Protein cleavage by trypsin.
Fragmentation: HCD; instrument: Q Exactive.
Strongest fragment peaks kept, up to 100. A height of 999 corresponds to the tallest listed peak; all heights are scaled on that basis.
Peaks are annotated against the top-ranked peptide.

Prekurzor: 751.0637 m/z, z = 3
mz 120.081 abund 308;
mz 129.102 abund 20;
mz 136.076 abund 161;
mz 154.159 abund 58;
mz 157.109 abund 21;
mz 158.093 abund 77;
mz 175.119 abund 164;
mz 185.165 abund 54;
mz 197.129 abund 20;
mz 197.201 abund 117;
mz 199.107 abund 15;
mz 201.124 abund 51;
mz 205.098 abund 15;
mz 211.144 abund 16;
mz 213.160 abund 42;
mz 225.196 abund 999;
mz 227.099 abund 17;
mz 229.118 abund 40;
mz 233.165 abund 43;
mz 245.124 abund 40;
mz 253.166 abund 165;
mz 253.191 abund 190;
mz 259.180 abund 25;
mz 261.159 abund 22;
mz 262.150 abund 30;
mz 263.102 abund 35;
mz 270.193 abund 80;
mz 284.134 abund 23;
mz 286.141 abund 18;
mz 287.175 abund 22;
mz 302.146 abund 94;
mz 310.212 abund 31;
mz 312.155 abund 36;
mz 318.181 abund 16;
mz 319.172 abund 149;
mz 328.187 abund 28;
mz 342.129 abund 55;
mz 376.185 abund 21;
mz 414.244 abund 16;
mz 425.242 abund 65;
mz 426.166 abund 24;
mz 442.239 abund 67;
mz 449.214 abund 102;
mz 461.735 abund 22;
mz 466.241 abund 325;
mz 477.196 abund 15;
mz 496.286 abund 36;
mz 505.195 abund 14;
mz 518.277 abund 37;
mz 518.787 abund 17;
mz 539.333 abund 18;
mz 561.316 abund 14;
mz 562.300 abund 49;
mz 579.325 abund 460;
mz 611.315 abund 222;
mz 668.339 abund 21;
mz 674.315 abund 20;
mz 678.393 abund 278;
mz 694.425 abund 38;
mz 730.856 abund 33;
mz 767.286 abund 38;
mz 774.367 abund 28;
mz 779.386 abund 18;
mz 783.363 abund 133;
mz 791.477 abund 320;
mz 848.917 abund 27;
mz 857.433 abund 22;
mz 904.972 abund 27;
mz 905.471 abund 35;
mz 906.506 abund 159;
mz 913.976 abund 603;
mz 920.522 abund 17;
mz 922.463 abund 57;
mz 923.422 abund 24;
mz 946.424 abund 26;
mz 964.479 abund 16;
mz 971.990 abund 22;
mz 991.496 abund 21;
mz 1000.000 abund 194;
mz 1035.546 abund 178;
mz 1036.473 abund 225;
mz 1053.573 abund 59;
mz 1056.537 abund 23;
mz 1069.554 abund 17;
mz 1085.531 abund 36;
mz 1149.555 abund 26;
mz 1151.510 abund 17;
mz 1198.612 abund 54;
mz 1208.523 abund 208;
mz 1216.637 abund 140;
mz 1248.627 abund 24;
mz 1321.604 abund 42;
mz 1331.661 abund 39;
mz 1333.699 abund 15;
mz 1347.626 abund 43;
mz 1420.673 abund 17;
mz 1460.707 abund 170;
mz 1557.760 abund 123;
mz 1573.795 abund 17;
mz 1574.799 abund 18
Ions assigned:
175.12	y1+ +R
262.15	y2+ +S
319.17	y3+ +G
466.24	y4+ +F
579.33	y5+ +L
678.39	y6+ +V
906.51	y8+ +DL
1053.57	y9+ +F
1216.64	y10+ +Y
1331.66	y11+ +D
1557.76	y13+ +PE
779.39	y13++
857.43	y14++ +R
913.98	y15++ +I
1000.00	y17++ +GD
1056.54	y18++ +L
253.19	b2+ +(+26.02)-IL
310.21	b3+ +G
425.24	b4+ +D
694.43	b6+ +IR
791.48	b7+ +P
920.52	b8+ +E
1035.55	b9+ +D
518.28	b9++
1198.61	b10+ +Y
1460.71	b12+ +FD
730.86	b12++
1573.80	b13+ +L
157.11	y1-H2O+
158.09	y1-NH3+
245.12	y2-NH3+
302.15	y3-NH3+
449.21	y4-NH3+
561.32	y5-H2O+
562.30	y5-NH3+
848.92	y14-NH3++
904.97	y15-H2O++
905.47	y15-NH3++
225.20	a2+
185.17	internal-LV-CO
201.12	internal-DI-CO
205.10	internal-FG
213.16	internal-LV
229.12	internal-DI
233.17	internal-LF-CO
261.16	internal-LF
263.10	internal-FD
270.19	internal-IR
286.14	internal-LGD
318.18	internal-LFG
328.19	internal-DLV
342.13	internal-PED
376.19	internal-FDL
426.17	internal-DYF
442.24	internal-GDIR
496.29	internal-IRPE
505.20	internal-PEDY
767.29	internal-PEDYFD
120.08	immonium F
136.08	immonium Y
1574.80	b13+ 13C
Assignment: (+26.02)-ILGDIRPEDYFDLVLFGSR
Reliability: 85%
Other candidates: none found
Theoretical neutral mass: 2250.1685 Da
Matched intensity: 78%
Bonds covered: 18 of 18
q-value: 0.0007
Observed mass: 2250.169 Da